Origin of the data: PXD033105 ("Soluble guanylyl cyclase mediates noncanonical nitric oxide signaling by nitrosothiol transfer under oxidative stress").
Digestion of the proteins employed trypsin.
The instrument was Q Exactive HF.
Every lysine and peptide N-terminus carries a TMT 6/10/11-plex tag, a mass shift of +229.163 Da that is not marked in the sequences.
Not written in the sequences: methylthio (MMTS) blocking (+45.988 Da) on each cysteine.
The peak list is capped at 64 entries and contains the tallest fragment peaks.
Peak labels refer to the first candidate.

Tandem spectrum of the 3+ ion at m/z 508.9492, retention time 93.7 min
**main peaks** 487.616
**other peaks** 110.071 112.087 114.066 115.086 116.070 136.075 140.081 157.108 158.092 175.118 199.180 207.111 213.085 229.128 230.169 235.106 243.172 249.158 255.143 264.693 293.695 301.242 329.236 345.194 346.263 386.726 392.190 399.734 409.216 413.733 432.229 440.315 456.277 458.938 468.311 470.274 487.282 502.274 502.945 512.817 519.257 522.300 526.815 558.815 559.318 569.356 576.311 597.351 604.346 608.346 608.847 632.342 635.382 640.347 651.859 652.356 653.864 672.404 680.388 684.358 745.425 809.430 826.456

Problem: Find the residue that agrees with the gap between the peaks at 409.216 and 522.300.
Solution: With a residue mass of 113.084, leucine or isoleucine (L/I) matches the gap of 113.084.

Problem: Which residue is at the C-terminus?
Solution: Arginine (R).

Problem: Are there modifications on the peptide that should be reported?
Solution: Yes, report oxidation on M4.

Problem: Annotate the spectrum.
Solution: {"y1": 175.118, "y3": 409.216, "y4": 522.300, "y5": 635.382, "b1": 329.236, "b2^2": 243.172, "b6^2": 502.274, "b7^2": 558.815, "b8^2": 640.347, "y1-H2O": 157.108, "y1-NH3": 158.092, "y2-NH3": 229.128, "y3-NH3": 392.190, "b2-NH3": 468.311, "b3-NH3": 597.351, "b5-CH4SO": 826.456, "a1": 301.242, "precursor-CH4SO^3": 487.616, "precursor-H2O^3": 502.945, "imm R-NH3": 112.087, "imm Y": 136.075, "cleaved tag": 230.169}

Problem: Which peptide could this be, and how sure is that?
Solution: VREM[Oxidation]ELIYAR
Confidence in the match: confident, 99%

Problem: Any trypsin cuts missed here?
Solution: It contains 1, located after R2.

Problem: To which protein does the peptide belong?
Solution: Major vault protein (Mvp, Q62667, Rattus norvegicus), residues 765 to 774.

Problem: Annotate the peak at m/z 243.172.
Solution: The m/z 243.172 peak is b2^2, meaning the first 2 residues (VR), charge 2+.

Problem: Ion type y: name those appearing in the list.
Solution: y1, y3, y4 and y5.